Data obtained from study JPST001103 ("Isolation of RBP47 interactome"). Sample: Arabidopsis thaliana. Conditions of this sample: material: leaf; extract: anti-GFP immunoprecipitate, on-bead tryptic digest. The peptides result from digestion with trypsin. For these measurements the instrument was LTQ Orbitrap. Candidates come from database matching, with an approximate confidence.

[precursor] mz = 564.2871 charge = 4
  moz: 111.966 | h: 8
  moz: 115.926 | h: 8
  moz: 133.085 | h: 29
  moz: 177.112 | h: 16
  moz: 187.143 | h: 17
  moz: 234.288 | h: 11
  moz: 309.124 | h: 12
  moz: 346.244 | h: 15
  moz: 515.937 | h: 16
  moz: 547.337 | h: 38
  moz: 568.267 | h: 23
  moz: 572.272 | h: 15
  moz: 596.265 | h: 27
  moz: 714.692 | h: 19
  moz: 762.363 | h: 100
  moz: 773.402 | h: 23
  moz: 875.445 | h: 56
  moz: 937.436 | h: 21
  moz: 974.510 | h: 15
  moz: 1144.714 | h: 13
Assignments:
mz,ion
346.244,y3 +KAK
762.363,y7
875.445,y8 +L
974.510,y9 +V
773.402,y14^2
515.937,y14^3
596.265,b5
937.436,b8 +IPM
187.143,a2
572.272,internal PMLTE
Call: LTEDHIPMLTEVLGDEDKAK (highly likely)
Molecular formula: C97H160N24O35S
Matched intensity: 63%
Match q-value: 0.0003
Neutral mass: 2253.119 Da